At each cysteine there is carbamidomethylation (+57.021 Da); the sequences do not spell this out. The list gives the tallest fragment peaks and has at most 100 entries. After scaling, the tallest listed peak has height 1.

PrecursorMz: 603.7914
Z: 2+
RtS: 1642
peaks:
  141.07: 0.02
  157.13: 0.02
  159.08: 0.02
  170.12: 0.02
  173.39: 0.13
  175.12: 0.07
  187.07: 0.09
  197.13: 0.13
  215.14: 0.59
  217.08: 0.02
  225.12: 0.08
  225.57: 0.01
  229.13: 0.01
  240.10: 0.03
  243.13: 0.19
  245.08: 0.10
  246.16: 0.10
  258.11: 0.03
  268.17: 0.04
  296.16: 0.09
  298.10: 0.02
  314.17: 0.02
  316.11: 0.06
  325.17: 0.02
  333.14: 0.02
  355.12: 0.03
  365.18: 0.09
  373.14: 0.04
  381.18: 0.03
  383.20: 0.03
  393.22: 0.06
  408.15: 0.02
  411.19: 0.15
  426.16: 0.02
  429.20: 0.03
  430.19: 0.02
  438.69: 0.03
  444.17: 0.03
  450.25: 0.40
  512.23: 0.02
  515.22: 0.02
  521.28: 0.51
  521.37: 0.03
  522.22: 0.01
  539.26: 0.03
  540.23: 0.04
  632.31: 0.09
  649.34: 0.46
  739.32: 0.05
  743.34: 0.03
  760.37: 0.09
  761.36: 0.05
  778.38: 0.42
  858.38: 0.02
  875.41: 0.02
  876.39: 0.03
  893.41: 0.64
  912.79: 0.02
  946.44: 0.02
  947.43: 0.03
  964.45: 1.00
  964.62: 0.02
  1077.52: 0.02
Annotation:
- y1, 175.12
- y2, 246.16
- y3, 393.22
- y4, 450.25
- y5, 521.28
- y6, 649.34
- y6(2+), 325.17
- y7, 778.38
- y8, 893.41
- y9, 964.45
- b2, 243.13
- b3, 314.17
- b4, 429.20
- y2-17, 229.13
- y6-17, 632.31
- y7-18, 760.37
- y7-17, 761.36
- y7-17(2+), 381.18
- y8-18, 875.41
- y8-17, 876.39
- y8-17(2+), 438.69
- y9-18, 946.44
- b2-18, 225.12
- b3-18, 296.16
- b4-18, 411.19
- b5-18, 540.23
- b7-18, 739.32
- a2, 215.14
- internal-AD-28, 159.08
- internal-AD, 187.07
- internal-DE-28, 217.08
- internal-EQ-18, 240.10
- internal-DE, 245.08
- internal-EQ, 258.11
- internal-ADE-18, 298.10
- internal-ADE, 316.11
- internal-DEQ-18, 355.12
- internal-DEQ, 373.14
- internal-ADEQ, 444.17
Best candidate: ELADEQAGFAR (near certain, 99%)
Modifications: none | Monoisotopic mass: 1205.5677 Da | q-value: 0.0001 | From protein: Galactose-1-phosphate uridylyltransferase (galT, A0A0D8FXY7) | Residues: 177-187 | Precursor neutral mass: 1205.568 Da

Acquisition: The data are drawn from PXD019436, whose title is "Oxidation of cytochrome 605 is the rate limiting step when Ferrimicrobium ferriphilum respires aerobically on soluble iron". Sample origin: Ferrimicrobium acidiphilum DSM 19497. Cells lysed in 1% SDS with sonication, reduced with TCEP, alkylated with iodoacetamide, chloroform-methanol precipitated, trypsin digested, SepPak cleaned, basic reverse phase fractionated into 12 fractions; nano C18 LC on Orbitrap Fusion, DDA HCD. The protein sample was treated with trypsin for digestion. Peptides were fragmented with HCD and the spectra were recorded on Orbitrap Fusion.